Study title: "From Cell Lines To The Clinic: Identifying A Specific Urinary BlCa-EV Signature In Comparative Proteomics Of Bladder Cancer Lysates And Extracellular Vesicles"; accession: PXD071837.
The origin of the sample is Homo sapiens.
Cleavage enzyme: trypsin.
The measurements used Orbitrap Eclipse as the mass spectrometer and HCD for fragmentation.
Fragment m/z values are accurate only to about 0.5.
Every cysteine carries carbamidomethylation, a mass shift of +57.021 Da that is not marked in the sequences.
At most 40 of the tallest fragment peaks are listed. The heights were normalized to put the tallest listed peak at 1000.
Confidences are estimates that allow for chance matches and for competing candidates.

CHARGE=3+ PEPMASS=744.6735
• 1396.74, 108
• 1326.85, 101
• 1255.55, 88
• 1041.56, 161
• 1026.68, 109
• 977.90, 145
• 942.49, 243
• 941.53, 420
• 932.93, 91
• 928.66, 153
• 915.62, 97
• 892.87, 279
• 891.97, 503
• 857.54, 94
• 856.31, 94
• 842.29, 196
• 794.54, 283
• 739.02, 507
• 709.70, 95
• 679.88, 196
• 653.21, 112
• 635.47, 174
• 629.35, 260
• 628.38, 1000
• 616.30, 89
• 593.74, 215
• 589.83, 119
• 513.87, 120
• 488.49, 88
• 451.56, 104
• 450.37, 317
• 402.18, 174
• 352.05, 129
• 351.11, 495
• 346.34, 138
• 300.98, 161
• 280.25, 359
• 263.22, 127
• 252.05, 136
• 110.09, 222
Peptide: [+27.9949]-NHAVVCQGCHNAIDPEVQR
Estimated probability: 0.75
Precursor neutral mass: 2230.999 Da
Assignments: {"imm. H": 110.09, "a2": 252.05, "b2-17": 263.22, "b2": 280.25, "b3": 351.11, "b3 13C": 352.05, "y3": 402.18, "b4": 450.37, "b4 13C": 451.56, "y10^2": 589.83, "y5": 628.38, "y5 13C": 629.35, "b11^2": 653.21, "b12-18^2": 679.88, "prec-18^3": 739.02, "y14^2 or b15-18^2": 842.29, "y7": 856.31, "y15^2": 891.97, "y16^2": 941.53, "y9": 1041.56}